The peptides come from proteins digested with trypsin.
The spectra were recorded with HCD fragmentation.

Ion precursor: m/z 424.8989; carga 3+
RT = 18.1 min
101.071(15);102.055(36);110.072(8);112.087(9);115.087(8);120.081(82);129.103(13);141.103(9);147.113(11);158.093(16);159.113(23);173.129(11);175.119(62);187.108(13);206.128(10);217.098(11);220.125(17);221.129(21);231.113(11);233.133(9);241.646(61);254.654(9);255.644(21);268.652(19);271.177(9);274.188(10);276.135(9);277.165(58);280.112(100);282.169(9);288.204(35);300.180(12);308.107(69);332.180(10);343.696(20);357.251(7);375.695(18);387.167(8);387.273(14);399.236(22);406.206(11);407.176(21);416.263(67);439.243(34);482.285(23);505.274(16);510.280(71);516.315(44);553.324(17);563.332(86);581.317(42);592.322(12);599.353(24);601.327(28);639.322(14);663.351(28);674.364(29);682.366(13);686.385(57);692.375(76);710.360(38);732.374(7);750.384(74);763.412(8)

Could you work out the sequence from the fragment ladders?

In neutral form, the 3+ precursor at m/z 424.8989 has a mass of 1271.675 Da.

The y-ion series, read from the C-terminus, with a start of 19.018 (water plus a proton):
y1 175.119: +156.101 = R
y2 288.204: +113.085 = L/I
y3 416.263: +128.059 = Q
y4 563.332: +147.069 = F
y5 692.375: +129.043 = E
y6 763.412: +71.037 = A
Last y ion to MH+: 509.27 = an unread stretch

We read the b series from the N-terminus, starting from a proton (1.007):
b? 439.243: +438.236 = an unread stretch
b? 510.280: +71.037 = A
b? 581.317: +71.037 = A
b? 710.360: +129.043 = E

These steps get as far as <438.236>AAEFQLR, leaving the gaps open. Each L may be isoleucine.

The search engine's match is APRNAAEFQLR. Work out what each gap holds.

438.236 = APRN (calculated 438.234)
Calculated mass 1271.673 Da; observed 1271.675 Da.

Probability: 0.99
Assignments: 175.119 [y1], 288.204 [y2], 416.263 [y3], 563.332 [y4], 282.169 [y4++], 692.375 [y5], 763.412 [y6], 601.327 [y10++], 439.243 [b4], 220.125 [b4++], 510.280 [b5], 255.644 [b5++], 581.317 [b6], 710.360 [b7], 158.093 [y1-NH3], 271.177 [y2-NH3], 399.236 [y3-NH3], 674.364 [y5-H2O], 592.322 [y10-H2O++], 141.103 [a2], 482.285 [a5], 553.324 [a6], 682.366 [a7], 276.135 [int. FQ], 639.322 [int. PRNAAE], 101.071 [imm(Q)], 102.055 [imm(E)], 112.087 [imm(R-NH3)], 120.081 [imm(F)]
Likely co-fragmented peptide: VSM(ox)ELVR/2 at m/z 425.23, with 187.108 [b2], 274.188 [y2], 387.273 [y3], 516.315 [y4], 663.351 [y5], 750.384 [y6]